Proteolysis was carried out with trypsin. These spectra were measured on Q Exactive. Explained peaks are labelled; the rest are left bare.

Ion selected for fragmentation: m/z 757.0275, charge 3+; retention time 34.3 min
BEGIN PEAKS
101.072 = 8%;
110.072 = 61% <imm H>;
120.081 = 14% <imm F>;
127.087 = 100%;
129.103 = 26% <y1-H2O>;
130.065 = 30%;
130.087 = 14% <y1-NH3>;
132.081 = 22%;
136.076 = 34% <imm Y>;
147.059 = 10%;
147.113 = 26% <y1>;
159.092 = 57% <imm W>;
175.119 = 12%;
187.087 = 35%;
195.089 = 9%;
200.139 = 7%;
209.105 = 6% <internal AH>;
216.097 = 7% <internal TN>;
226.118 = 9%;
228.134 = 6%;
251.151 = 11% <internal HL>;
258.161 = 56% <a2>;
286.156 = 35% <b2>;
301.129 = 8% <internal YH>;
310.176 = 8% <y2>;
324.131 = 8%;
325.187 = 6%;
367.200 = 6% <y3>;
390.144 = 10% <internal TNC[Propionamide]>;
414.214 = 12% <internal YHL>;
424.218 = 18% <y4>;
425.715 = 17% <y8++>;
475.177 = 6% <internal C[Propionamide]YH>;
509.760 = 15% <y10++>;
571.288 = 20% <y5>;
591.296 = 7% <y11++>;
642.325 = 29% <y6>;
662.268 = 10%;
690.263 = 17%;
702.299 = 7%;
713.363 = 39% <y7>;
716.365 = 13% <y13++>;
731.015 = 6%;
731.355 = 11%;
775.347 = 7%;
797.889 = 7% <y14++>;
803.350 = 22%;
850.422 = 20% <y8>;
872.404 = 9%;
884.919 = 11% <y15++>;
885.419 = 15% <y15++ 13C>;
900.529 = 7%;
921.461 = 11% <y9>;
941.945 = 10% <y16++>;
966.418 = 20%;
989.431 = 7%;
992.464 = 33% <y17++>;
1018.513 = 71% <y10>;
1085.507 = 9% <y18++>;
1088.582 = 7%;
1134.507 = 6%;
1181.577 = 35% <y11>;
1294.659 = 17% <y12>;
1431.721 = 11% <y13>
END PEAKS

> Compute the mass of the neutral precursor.
2268.061 Da, the result of (m/z minus 1.00728) times 3.

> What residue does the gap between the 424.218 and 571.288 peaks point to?
Peak-to-peak difference 147.070; matches phenylalanine (F), residue mass 147.068.

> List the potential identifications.
VWTNC[Propionamide]YHLYPAHAAFGGYK
P(correct): 0.99